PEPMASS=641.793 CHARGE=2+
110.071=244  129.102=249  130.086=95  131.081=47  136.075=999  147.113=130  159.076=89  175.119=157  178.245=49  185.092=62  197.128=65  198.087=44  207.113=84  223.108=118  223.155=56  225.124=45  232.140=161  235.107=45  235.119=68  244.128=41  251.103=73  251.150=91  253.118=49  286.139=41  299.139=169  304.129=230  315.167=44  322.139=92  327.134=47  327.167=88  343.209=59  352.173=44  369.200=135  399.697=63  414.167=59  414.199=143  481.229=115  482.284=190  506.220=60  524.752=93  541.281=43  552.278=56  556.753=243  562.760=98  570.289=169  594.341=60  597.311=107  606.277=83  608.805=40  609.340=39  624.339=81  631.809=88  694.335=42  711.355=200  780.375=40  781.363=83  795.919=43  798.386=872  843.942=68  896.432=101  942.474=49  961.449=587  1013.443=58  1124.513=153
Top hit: ASYYSNDLHGR (confidence 99%)
Modified residues: none
Backbone bonds with an ion: 10 of 10
Source protein: Probable endolytic peptidoglycan transglycosylase RlpA (rlpA, A0A2M8TI23)
Order taken from the database: none
Ion assignments:
175.119,y1
232.140,y2
369.200,y3
482.284,y4
597.311,y5
711.355,y6
798.386,y7
399.697,y7^2+
961.449,y8
481.229,y8^2+
1124.513,y9
562.760,y9^2+
606.277,y10^2+
159.076,b2
322.139,b3
352.173,y3-17
780.375,y7-18
781.363,y7-17
304.129,b3-18
131.081,a2
223.108,int. SY-28
223.155,int. LH-28
251.103,int. SY
251.150,int. LH
299.139,int. YY-28
327.134,int. YY
414.167,int. SYY
110.071,Imm-H
136.075,Imm-Y

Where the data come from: Sample species: Prevotella intermedia ATCC 25611 = DSM 20706. The digesting enzyme was trypsin. These spectra were measured on Orbitrap Fusion Lumos.